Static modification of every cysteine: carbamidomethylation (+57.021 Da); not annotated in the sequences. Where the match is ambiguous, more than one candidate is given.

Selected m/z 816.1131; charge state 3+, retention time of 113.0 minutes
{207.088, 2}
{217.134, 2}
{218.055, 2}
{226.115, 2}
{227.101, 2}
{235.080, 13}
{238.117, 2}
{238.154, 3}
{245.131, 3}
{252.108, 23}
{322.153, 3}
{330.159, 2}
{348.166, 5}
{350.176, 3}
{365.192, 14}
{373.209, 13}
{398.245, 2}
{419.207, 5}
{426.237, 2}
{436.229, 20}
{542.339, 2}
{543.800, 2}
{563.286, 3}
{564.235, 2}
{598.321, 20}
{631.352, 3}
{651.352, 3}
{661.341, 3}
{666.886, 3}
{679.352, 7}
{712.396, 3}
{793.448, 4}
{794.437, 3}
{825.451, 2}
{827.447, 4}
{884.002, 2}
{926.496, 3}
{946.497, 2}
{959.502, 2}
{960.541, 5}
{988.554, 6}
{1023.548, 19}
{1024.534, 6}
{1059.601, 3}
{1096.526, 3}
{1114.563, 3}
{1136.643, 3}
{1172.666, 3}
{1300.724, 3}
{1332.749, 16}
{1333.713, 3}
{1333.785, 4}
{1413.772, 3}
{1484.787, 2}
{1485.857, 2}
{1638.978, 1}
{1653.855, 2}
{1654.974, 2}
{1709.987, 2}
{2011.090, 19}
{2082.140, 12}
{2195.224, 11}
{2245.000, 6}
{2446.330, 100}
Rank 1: NHLAPFLPSHPVIPTGGIPQPEK, confident
PTMs: none
Precursor error: +0.2 ppm
Explained intensity: 78%
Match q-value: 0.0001
Order taken from the database: N1-H2, P5-F6, P8-H10, P11-V12, G16-I18, P19-Q20, P21-K23
Peak labels: y(3) 373.209; y(5) 598.321; y(8) 825.451; y(9) 926.496; y(10) 1023.548; y(11) 1136.643; y(13) 1332.749; y(13) 2+ 666.886; y(16) 2+ 827.447; y(17) 2+ 884.002; y(19) 2011.090; y(20) 2082.140; y(21) 2195.224; b(2) 252.108; b(3) 365.192; b(4) 436.229; b(7) 793.448; b(10) 1114.563; b(13) 2+ 712.396; b(2)-NH3 235.080; b(3)-NH3 348.166; b(4)-NH3 419.207; b(9)-H2O 959.502; precursor 2446.330; PF-CO internal 217.134; PE internal 227.101; PF internal 245.131; PSH internal 322.153; PTGGI internal 426.237; PFLPSH internal 679.352

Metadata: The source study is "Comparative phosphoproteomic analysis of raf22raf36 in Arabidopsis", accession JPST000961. Sample origin: Arabidopsis thaliana. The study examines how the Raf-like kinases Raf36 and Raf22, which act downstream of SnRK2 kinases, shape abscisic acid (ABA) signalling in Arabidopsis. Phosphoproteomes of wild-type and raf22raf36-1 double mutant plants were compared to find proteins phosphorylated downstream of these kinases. Protease for the digest: trypsin. Acquired on TripleTOF 5600.